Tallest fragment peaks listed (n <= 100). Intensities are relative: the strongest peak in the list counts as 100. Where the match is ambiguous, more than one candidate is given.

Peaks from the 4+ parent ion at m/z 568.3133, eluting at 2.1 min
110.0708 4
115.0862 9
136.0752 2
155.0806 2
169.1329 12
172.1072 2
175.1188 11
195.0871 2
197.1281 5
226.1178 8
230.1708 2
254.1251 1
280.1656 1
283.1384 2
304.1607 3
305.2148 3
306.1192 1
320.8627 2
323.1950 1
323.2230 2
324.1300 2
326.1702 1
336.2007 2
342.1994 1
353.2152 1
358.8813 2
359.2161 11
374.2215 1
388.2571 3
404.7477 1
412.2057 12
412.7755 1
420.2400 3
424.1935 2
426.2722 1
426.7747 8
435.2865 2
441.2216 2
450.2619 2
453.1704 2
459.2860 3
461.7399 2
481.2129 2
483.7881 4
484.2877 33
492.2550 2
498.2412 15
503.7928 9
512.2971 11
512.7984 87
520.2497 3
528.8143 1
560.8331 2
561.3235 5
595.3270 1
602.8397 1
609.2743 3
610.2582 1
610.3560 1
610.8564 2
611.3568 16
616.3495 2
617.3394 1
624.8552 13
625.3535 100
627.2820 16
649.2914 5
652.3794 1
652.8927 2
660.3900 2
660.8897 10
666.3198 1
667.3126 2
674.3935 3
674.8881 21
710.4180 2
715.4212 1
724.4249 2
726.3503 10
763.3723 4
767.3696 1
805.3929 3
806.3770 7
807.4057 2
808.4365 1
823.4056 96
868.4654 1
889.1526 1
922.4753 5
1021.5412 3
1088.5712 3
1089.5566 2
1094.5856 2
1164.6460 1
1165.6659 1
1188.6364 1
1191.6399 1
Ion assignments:
y1 +R	175.1188
y2 +E	304.1607
y3 +H	441.2216
y4 +G	498.2412
y5 +E	627.2820
y6 +V	726.3503
y7 +P	823.4056
y7^2	412.2057
y8 +V	922.4753
y8^2	461.7399
y9 +V	1021.5412
b1 +[TMTpro]-D	420.2400
b2^2 +K[TMTpro]	426.7747
b3^2 +D	484.2877
b4^2 +G	512.7984
b5^2 +P	561.3235
b6^2 +Q	625.3535
b7^2 +V	674.8881
b8^2 +V	724.4249
y3-NH3	424.1935
y4-NH3	481.2129
y5-H2O	609.2743
y5-NH3	610.2582
y7-H2O	805.3929
y7-NH3	806.3770
b4-H2O^2	503.7928
b6-H2O^2	616.3495
b8-H2O^2	715.4212
int. GP	155.0806
int. VP-CO	169.1329
int. GH	195.0871
int. VP	197.1281
int. PQ	226.1178
int. GPQ	283.1384
int. EGH-H2O	306.1192
int. EGH	324.1300
int. PVE	326.1702
int. EGHE	453.1704
int. PVEGH	520.2497
int. PVEGHE	649.2914
imm H	110.0708
tag ion	305.2148
What it could be:
1. [TMTpro]-DK[TMTpro]DGPQVVPVEGHER, probability 99%
Modified residues: a TMTpro tag on the N-terminus and a TMTpro tag on K2; Molecular formula: C86[13C]14H162N24[15N]4O31; Calculated monoisotopic mass: 2269.2312 Da; Backbone bonds with an ion: 14 of 14; Protein match: Tenascin-X (TNXB, P22105); Position in protein: 1710-1724; Protein's organism: Homo sapiens; Neutral mass: 2269.224 Da

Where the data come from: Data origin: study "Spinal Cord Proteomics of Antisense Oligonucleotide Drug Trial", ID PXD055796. The sample originates from Homo sapiens. The sample: run type: fraction series; material: spinal cord tissue; extract: high-pH reversed-phase peptide fraction; fraction: 60. The protease used was trypsin. The instrument in this experiment was Orbitrap Astral; ions were fragmented by HCD.